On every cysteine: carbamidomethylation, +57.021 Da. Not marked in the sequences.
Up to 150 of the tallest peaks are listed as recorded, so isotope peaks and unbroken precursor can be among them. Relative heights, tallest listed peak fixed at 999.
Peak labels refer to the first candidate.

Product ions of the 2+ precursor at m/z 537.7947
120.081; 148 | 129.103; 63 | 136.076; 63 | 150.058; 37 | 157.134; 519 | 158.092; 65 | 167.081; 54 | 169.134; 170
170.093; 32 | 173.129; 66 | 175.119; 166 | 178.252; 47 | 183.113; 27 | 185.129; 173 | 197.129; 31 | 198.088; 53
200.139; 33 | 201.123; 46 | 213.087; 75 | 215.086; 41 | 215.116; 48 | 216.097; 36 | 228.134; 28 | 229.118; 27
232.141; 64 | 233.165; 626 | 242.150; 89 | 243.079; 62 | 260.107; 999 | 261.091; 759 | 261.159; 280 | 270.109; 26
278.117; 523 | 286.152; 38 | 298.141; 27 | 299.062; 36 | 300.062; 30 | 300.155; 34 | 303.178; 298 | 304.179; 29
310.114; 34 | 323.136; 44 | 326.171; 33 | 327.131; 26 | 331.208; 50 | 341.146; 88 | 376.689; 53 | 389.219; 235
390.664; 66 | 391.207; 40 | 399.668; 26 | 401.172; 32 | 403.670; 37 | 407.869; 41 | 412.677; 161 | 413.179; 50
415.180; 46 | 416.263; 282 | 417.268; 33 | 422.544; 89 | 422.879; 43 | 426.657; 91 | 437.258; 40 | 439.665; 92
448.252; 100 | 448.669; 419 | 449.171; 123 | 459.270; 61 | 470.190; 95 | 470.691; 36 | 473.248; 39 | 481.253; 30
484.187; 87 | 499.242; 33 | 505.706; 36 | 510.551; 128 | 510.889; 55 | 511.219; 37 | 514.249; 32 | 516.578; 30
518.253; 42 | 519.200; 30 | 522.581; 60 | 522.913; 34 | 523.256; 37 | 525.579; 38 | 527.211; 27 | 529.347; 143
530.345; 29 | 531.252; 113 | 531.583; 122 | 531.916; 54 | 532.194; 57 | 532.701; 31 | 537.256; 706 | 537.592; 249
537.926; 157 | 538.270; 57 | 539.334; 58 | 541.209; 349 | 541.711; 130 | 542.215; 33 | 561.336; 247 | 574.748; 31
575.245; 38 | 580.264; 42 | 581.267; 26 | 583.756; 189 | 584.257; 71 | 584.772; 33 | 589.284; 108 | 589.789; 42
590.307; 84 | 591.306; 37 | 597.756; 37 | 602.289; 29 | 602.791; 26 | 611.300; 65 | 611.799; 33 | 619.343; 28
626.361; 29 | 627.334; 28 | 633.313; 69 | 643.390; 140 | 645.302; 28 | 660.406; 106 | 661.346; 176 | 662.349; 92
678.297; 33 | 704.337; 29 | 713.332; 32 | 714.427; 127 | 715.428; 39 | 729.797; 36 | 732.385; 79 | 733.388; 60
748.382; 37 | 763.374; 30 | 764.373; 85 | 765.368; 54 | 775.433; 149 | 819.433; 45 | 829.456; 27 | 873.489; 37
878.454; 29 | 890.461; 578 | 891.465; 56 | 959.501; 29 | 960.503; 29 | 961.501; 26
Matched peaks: 175.12 y1 +R; 448.25 y4 +TTA; 561.34 y5 +L; 660.41 y6 +V; 775.43 y7 +D; 890.46 y8 +D; 185.13 b2 +AL; 300.16 b3 +D; 415.18 b4 +D; 514.25 b5 +V; 627.33 b6 +L; 158.09 y1-NH3; 157.13 a2; 891.47 y8 13C
ID: ALDDVLTTAR (almost certain)
Modifications: none; Explained intensity: 15%; Backbone bonds with an ion: 6 of 9; Precursor neutral mass: 1073.575 Da

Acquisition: Source species: Moorella thermoacetica ATCC 39073. Proteomics of the Moorella thermoacetica-CdS photosynthetic biohybrid system, aiming to clarify electron transport, CO2 fixation and energy production. Sample details: strain: ATCC 39073. Proteins were cut into peptides with trypsin. The measurements used Orbitrap Fusion Lumos as the mass spectrometer and HCD for fragmentation.